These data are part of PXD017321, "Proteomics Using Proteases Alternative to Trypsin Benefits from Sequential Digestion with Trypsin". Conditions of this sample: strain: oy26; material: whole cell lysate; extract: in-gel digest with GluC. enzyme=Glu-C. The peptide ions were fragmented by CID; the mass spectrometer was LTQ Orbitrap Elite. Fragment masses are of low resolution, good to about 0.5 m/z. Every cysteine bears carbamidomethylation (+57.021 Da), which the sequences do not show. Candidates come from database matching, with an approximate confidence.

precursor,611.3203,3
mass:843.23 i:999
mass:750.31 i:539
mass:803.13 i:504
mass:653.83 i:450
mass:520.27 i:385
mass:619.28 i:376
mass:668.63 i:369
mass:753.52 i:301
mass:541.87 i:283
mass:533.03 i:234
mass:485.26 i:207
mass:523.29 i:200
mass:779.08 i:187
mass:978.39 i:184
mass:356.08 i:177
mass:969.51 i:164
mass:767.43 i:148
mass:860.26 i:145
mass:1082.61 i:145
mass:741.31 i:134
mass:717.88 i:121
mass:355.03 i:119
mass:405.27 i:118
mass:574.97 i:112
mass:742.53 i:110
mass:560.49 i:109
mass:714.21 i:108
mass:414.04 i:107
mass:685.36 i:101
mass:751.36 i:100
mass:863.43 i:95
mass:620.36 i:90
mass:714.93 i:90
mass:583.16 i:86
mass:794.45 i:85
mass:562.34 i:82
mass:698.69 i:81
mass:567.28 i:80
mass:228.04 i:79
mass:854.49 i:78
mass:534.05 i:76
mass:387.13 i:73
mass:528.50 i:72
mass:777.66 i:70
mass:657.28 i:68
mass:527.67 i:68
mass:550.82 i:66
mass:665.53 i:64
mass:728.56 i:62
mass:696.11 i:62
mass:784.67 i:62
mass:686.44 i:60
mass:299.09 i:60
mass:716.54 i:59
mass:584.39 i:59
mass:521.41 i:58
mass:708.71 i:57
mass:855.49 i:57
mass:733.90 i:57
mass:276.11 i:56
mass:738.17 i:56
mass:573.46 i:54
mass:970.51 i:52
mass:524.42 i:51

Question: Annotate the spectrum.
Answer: 276.11 -> y2 +KE; 405.27 -> y3 +E; 520.27 -> y4 +D; 619.28 -> y5 +V; 750.31 -> y6 +M; 863.43 -> y7 +L; 978.39 -> y8 +D; 653.83 -> y11 2+ +NTL; 717.88 -> y12 2+ +K; 767.43 -> y13 2+ +V; 803.13 -> y14 2+ +A; 860.26 -> y15 2+ +N; 228.04 -> b2 +IN; 299.09 -> b3 +A; 741.31 -> b7; 854.49 -> b8 +L; 969.51 -> b9 +D; 485.26 -> b9 2+; 1082.61 -> b10 +L; 541.87 -> b10 2+; 714.21 -> b13 2+ +MVD; 779.08 -> b14 2+ +E; 843.23 -> b15 2+ +K; 562.34 -> b15 3+; 387.13 -> y3-H2O; 533.03 -> b10-H2O 2+; 521.41 -> y4 M+1; 620.36 -> y5 M+1; 751.36 -> y6 M+1; 970.51 -> b9 M+1

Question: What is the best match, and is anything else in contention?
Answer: INAVKNTLDLMVDEKE, confident

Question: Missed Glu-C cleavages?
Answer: Total missed: 1 (after E14).

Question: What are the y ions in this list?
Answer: y2, y3, y4, y5, y6, y7, y8, y11, y12, y13, y14 and y15.

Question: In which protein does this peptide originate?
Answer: Dihydroxy-acid dehydratase, mitochondrial (SPAC17G8.06c, Q10318), residues 543 to 558.